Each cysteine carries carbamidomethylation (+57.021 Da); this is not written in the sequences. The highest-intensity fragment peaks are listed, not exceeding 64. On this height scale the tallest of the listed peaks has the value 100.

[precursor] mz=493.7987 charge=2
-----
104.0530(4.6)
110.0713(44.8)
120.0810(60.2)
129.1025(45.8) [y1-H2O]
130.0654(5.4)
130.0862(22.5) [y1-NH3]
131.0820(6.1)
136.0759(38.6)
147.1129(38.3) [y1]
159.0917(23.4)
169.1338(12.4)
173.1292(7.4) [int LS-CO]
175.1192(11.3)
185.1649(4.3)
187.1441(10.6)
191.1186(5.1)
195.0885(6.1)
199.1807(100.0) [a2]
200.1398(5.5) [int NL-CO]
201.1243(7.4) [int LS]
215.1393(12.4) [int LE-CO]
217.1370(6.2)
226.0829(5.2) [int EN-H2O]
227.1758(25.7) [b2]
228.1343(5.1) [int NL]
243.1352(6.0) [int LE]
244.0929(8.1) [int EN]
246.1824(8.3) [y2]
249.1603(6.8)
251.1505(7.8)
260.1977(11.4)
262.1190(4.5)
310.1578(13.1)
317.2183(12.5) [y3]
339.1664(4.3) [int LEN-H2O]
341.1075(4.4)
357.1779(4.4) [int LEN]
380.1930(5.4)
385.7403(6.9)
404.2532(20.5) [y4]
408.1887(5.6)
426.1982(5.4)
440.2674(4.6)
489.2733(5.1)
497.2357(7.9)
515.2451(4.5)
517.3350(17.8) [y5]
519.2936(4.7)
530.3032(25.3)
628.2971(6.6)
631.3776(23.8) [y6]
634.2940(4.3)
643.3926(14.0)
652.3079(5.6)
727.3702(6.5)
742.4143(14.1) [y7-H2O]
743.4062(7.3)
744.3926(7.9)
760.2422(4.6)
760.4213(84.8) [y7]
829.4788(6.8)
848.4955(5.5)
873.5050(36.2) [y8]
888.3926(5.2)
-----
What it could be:
* LLENLSAVK (confidence 99%)
Modifications: none
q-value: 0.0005
Measured neutral mass: 985.583 Da

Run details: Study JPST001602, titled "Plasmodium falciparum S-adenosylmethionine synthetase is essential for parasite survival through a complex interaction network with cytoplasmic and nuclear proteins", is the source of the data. Experimental condition: organism: Plasmodium falciparum; strain: NF54; extract: streptavidin pull-down of biotinylated proteins; method: nanoLC-MS/MS Orbitrap Exploris 480 DDA positive mode. enzyme=trypsin. Acquired with HCD fragmentation.